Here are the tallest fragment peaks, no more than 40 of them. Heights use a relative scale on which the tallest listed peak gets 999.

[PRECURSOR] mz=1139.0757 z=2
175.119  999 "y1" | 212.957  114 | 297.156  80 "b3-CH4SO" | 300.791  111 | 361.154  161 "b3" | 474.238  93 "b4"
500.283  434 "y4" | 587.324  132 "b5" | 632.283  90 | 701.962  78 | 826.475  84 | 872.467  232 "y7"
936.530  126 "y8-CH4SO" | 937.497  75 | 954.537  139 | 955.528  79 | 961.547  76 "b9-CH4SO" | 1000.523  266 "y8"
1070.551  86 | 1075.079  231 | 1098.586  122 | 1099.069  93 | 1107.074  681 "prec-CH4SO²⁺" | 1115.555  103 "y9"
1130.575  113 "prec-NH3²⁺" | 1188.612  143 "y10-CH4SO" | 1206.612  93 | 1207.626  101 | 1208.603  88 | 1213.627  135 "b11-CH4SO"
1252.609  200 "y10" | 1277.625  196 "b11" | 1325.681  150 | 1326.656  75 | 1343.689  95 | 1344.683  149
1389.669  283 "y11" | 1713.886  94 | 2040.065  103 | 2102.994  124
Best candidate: NVM(ox)LLSTIHHDQPM(ox)KPLDR
Match confidence: 0.99
Elemental formula: C97H161N29O30S2
Bond coverage: 10 of 18
Residues whose order the peaks leave open: N1-M3, S6-I8, P13-K15, P16-D18

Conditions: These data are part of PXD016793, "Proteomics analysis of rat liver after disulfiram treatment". organism=Rattus norvegicus. The digesting enzyme was trypsin. The instrument in this experiment was Q Exactive; ions were fragmented by HCD.